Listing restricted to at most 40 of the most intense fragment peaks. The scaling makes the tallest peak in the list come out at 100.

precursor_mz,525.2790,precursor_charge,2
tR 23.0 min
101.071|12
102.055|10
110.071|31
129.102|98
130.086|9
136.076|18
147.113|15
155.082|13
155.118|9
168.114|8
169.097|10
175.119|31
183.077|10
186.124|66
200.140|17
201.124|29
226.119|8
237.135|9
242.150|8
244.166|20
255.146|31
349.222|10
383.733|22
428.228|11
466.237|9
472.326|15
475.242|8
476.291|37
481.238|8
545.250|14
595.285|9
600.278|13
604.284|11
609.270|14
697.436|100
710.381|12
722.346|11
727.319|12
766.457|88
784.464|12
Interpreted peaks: 697.44 y6 | 766.46 y7-H3PO4 | 186.12 b2 | 476.29 parent-H3PO4(2+) | 255.15 b3-H3PO4 | 175.12 y1 | 383.73 y7-H3PO4(2+) | 472.33 y4 | 101.07 immonium Q | 349.22 y6(2+) | 169.10 b2-NH3 | 226.12 internal PQ | 168.11 b2-H2O | 242.15 internal QL
Candidate: GKS(ph)PQLALR (secure)
Error: +0.4 ppm | Intensity explained: 51% | Bond coverage: 4 of 8 | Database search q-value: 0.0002 | From protein: UBX domain-containing protein 6 (Ubxn6, Q99PL6) | Taxon: Mus musculus | Neutral mass: 1048.543 Da

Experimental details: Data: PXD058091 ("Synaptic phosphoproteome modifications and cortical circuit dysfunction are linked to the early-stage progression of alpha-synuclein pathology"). Species sampled: Mus musculus. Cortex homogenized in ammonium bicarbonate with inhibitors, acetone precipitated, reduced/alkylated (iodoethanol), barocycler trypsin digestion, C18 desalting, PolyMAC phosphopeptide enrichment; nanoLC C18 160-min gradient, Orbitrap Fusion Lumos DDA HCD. Experimental condition: strain: C57; material: sensorimotor cortex homogenate; treatment: alpha-synuclein preformed fibrils; time: 3 months post-injection; extract: phosphopeptide enrichment (PolyMAC). Digest: trypsin. Data were collected with HCD fragmentation on Orbitrap Fusion Lumos.